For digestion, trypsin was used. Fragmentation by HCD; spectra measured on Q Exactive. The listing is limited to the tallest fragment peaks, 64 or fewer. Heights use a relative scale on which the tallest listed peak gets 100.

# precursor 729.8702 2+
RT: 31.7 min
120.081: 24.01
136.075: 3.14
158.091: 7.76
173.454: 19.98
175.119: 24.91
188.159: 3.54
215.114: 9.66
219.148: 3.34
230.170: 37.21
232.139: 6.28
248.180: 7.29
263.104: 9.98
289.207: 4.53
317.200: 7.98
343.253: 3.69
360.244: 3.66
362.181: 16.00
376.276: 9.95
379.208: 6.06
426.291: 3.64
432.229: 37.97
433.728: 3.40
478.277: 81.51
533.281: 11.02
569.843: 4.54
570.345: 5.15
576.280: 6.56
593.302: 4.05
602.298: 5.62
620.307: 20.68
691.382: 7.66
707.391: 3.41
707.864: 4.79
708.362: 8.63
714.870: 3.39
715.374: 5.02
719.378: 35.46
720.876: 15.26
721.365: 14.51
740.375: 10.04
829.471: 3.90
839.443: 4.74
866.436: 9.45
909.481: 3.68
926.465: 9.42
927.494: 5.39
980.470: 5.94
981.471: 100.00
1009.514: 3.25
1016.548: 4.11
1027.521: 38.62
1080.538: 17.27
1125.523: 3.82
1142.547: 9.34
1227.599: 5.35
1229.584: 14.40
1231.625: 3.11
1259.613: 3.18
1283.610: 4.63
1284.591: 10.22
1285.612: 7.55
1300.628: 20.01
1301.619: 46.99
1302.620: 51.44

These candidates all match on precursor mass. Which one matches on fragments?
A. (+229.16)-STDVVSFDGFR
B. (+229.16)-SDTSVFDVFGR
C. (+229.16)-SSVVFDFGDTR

(+229.16)-SDTSVFDVFGR (B). Matched ions (b and y): 7 for A, 19 for B and 3 for C.

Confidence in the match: highly likely, 90%
Peak identities:
b7: 981.47
y4: 478.28
y9: 1027.52
b2: 432.23
whole tag: 230.17
b5: 719.38
y1: 175.12
immonium F: 120.08
b4: 620.31
b8: 1080.54
y3-17: 362.18
p-18^2: 720.88
p-17^2: 721.37
b3: 533.28
y6: 740.38
int FD: 263.10
y2-17: 215.11
b6: 866.44
y8: 926.47
y10: 1142.55
b1: 317.20
y1-17: 158.09
a5: 691.38
y5-17: 576.28
y2: 232.14
y3: 379.21
b4-18: 602.30
b9: 1227.60
y7: 839.44
a1: 289.21
y5: 593.30
y10-17: 1125.52
y9-18: 1009.51